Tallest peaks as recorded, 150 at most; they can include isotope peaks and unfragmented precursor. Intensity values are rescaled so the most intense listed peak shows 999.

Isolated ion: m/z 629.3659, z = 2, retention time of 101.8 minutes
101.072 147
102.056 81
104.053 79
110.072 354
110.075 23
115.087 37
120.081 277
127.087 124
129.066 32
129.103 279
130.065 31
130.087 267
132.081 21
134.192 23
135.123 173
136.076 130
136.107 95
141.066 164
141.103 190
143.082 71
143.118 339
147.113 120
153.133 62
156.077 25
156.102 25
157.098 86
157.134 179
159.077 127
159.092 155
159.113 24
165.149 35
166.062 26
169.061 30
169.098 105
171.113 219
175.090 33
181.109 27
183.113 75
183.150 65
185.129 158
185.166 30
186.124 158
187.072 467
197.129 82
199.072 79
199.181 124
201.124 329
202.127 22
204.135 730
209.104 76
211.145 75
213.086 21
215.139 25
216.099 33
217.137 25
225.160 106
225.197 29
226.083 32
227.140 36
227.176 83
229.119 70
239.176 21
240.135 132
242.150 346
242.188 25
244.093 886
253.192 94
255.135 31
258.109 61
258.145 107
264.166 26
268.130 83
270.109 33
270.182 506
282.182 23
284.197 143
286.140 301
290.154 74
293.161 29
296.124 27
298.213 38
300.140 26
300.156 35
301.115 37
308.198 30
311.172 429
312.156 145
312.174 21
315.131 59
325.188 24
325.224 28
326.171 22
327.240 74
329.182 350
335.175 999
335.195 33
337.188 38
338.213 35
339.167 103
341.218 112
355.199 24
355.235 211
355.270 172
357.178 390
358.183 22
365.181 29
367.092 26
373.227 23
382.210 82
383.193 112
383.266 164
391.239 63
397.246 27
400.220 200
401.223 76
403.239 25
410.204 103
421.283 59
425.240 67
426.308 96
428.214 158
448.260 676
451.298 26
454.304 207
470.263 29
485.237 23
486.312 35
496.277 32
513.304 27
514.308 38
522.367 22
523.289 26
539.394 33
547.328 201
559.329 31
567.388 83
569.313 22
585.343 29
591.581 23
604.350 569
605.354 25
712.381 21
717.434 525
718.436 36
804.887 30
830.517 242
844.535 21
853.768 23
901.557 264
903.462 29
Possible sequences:
- ADGLAILGVLM(+57.02)K, probability 70%
Labelled peaks: 104.05 = Imm-M | 129.10 = y1-H2O+ | 130.09 = y1-NH3+ | 147.11 = y1+ | 159.08 = a2+ | 169.06 = b2-H2O+ | 187.07 = b2+ | 216.10 = a3+ | 226.08 = b3-H2O+ | 242.15 = int. GLA | 244.09 = b3+ | 270.18 = int. LGV | 284.20 = int. ILG | 286.14 = int. DGL | 298.21 = int. LAI | 329.18 = a4+ | 335.18 = y2+ | 339.17 = b4-H2O+ | 355.24 = int. GLAI | 357.18 = b4+ | 358.18 = b4+ isotope | 383.27 = int. ILGV | 400.22 = a5+ | 401.22 = int. VLM(+57.02) | 410.20 = b5-H2O+ | 428.21 = b5+ | 448.26 = y3+ | 523.29 = b6-H2O+ | 547.33 = y4+ | 604.35 = y5+ | 605.35 = y5+ isotope | 717.43 = y6+ | 718.44 = y6+ isotope | 830.52 = y7+ | 901.56 = y8+

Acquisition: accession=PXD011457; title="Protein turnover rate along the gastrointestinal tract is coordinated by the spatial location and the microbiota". The sample derives from Mus musculus. Recorded for this sample: fraction: SAX fraction pH 3. Cleaved with trypsin. Fragmented by HCD.